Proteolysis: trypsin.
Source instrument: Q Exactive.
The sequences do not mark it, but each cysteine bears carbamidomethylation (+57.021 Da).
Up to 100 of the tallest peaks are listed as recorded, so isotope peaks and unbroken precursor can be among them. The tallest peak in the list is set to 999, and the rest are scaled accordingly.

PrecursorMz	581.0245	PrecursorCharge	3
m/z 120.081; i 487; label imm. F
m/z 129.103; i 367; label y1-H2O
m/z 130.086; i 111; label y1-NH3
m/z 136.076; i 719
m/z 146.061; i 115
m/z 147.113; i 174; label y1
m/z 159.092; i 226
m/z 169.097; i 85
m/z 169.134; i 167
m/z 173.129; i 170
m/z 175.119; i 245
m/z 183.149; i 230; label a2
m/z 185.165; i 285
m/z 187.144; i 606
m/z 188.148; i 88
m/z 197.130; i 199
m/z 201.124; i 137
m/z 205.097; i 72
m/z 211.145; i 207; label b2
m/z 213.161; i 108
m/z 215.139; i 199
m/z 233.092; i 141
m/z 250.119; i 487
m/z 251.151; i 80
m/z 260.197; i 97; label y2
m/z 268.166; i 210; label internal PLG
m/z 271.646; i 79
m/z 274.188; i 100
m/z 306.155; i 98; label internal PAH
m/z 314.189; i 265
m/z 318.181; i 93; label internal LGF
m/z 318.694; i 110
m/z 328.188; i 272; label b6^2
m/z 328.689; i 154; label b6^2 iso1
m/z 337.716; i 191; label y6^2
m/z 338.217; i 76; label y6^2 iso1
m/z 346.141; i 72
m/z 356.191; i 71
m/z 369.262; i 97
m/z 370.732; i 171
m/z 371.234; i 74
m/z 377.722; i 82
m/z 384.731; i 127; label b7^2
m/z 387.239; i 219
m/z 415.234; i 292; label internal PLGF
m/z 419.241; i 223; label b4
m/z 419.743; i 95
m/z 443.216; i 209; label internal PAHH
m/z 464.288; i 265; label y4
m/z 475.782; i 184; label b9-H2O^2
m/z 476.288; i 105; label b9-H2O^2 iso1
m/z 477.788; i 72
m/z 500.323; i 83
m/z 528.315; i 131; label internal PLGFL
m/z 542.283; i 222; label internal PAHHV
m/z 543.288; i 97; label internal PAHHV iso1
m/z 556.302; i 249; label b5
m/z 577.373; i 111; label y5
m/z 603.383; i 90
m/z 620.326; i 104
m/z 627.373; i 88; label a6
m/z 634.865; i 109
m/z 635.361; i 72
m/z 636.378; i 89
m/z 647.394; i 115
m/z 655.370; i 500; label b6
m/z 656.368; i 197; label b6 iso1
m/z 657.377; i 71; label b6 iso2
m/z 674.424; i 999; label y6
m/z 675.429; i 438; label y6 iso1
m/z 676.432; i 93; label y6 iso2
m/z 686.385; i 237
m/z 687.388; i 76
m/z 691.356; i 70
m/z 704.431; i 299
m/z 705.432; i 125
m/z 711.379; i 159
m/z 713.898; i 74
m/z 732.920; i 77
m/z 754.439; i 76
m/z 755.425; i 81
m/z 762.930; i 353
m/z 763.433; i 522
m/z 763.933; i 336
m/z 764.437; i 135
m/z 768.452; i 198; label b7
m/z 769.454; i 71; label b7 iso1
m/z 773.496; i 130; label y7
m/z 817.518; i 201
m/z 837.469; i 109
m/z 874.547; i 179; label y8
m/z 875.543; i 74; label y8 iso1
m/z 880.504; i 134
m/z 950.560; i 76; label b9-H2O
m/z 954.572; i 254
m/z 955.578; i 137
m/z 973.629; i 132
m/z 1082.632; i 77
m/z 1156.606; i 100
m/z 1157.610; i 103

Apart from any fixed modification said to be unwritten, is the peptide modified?
None to report.

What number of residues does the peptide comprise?
16 residues long.

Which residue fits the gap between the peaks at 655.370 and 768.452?
The gap comes to 113.082. The residue that fits is leucine or isoleucine (L/I), residue mass 113.084.

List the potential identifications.
LPAHHVIVTVPLGFLK
Certainty: very strong